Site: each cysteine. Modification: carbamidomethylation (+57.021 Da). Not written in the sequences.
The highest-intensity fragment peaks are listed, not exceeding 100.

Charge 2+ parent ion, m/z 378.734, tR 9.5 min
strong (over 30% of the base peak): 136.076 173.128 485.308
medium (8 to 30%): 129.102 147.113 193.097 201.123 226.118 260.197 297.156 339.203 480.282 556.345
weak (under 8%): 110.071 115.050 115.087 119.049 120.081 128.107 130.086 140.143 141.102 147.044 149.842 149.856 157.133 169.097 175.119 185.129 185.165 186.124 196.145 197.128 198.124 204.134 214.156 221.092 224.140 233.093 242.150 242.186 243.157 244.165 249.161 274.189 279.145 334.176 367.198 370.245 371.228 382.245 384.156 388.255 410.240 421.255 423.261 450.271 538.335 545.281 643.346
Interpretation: SLAPQIK
How sure: 99%
Molecular formula: C34H61N9O10; Explained intensity: 67%; From protein: Argininosuccinate synthase (Ass1, P16460); Protein positions: 134-140; Taxon: Mus musculus; Order not shown by the fragments: S1-L2
Peak labels:
ion	m/z
y1-H2O	129.102
y1-NH3	130.086
internal AP-CO	141.102
y1	147.113
internal LA-CO	157.133
internal AP	169.097
a2	173.128
internal LA	185.129
internal PQ-CO	198.124
b2	201.123
internal QI-CO	214.156
internal PQ	226.118
internal QI	242.150
y2-H2O	242.186
y4++	243.157
a3	244.165
y2	260.197
internal APQ	297.156
internal PQI	339.203
y3-H2O	370.245
y3-NH3	371.228
y3	388.255
internal LAPQ	410.240
y4	485.308
y5	556.345

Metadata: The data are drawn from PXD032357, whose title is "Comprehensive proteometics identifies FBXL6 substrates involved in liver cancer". Source species: Mus musculus. Conditions of this sample: material: liver tissue; health: normal tissue. The sample was digested using trypsin. The measurements used Orbitrap Fusion as the mass spectrometer and HCD for fragmentation.